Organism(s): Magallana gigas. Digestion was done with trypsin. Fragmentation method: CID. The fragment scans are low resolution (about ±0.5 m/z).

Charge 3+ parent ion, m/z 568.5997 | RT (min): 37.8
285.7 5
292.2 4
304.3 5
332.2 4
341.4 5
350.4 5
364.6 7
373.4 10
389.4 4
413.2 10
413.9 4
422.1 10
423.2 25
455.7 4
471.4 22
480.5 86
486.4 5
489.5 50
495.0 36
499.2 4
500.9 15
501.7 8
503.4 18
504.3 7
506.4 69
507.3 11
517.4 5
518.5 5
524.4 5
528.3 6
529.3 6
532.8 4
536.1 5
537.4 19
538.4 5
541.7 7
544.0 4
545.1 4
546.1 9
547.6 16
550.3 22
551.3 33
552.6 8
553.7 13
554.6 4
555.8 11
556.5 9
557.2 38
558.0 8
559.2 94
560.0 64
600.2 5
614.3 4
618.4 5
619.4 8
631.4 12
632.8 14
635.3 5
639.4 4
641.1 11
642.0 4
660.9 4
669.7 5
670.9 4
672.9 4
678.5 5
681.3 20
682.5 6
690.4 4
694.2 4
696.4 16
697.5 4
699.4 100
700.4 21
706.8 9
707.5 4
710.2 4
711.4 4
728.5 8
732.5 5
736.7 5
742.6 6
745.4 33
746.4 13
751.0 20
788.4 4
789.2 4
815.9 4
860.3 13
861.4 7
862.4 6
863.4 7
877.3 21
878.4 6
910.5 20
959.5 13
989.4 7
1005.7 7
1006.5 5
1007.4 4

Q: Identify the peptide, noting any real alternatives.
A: KYGPANNPYEFTM[Oxidation]R, confident

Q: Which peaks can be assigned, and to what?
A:
292.2,b2+
373.4,b7++
422.1,b8++
423.2,y3+
480.5,y7++
503.4,b9++
517.4,b5+
537.4,y8++
631.4,b6+
681.3,y5-H2O+
699.4,y5+
700.4,y5+ M+1
706.8,y12++
745.4,b7+
746.4,b7+ M+1
959.5,y7+

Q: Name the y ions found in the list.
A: y3, y5, y7, y8 and y12.

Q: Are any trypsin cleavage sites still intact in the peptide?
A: Missed cleavages: 1; C-terminal to K1.

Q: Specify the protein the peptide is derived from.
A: Uncharacterized protein (A0A8W8N0B3), residues 10 to 23.

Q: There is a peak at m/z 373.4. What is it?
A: mz=373.4; ion=b7++; description=the first 7 residues (KYGPANN), charge 2+